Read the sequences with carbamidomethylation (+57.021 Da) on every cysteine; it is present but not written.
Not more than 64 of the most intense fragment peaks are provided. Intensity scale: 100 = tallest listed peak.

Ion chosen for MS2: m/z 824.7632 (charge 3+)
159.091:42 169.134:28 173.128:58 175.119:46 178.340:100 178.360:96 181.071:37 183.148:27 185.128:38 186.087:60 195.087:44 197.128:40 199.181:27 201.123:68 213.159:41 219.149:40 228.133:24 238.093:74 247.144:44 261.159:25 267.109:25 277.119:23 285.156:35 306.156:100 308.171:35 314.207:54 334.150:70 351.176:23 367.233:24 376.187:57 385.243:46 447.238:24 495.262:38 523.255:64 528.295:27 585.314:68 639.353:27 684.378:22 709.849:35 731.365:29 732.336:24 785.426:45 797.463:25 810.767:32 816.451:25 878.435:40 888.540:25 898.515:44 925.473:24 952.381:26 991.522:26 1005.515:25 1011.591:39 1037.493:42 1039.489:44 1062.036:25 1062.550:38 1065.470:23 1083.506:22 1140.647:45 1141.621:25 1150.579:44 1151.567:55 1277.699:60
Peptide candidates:
* [Carbamyl]-HGIICTEDLIHEILTVGPHFK [more likely than not, 75%]
Neutral mass: 2471.268 Da
Peak labels:
| m/z | ion |
|---|---|
| 181.071 | b1+ |
| 238.093 | b2+ |
| 351.176 | b3+ |
| 528.295 | y4+ |
| 585.314 | y5+ |
| 639.353 | y11++ |
| 684.378 | y6+ |
| 785.426 | y7+ |
| 898.515 | y8+ |
| 1011.591 | y9+ |
| 1140.647 | y10+ |
| 1277.699 | y11+ |

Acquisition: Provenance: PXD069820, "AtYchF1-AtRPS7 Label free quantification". The sample was prepared from Arabidopsis thaliana. Experimental condition: material: whole seedlings; time: 11 days old. enzyme=trypsin. Acquired on Orbitrap Fusion Lumos with HCD.